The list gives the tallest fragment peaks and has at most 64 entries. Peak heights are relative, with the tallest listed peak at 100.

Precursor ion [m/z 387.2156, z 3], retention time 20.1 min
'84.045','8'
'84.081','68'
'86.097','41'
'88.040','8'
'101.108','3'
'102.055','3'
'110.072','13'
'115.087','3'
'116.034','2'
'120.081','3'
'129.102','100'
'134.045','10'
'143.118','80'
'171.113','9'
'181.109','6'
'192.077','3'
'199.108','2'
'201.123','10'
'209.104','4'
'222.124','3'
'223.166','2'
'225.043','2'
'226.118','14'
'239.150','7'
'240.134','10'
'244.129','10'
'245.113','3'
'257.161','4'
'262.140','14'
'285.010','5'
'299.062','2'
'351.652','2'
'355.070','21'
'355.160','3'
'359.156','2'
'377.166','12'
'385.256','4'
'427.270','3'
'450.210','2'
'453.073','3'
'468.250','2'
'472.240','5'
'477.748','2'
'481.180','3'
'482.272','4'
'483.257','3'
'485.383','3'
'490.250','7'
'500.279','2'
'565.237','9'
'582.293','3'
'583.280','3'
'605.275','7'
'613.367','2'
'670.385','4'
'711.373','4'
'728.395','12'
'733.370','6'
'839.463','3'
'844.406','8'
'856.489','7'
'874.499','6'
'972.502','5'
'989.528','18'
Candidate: GIKQKDIDKD (firm, 99%)
Chemical formula: C49H86N14O18 | Bond coverage: 7 of 9 | Species: Homo sapiens | Residues the ladder does not order: G1-I2, K3-Q4
Ions assigned: a2 143.118; imm K-NH3 84.081; imm L/I 86.097; y8 989.528; y2 262.140; y3 377.166; y2-H2O 244.129; y1 134.045; b2 171.113; y7-NH3 844.406; imm D 88.040; imm Q-NH3 84.045; y5 605.275; y4 490.250; y6 733.370; y4-H2O 472.240; y8-NH3 972.502; int KQK 385.256; b6 670.385; b4 427.270; y2-NH3 245.113; imm K 101.108; y3-H2O 359.156; y1-H2O 116.034; int KQKD 500.279

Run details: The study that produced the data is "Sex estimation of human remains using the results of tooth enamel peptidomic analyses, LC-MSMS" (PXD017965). Biological source: Homo sapiens. No protease step here; the peptides were measured undigested. MS used: Q Exactive.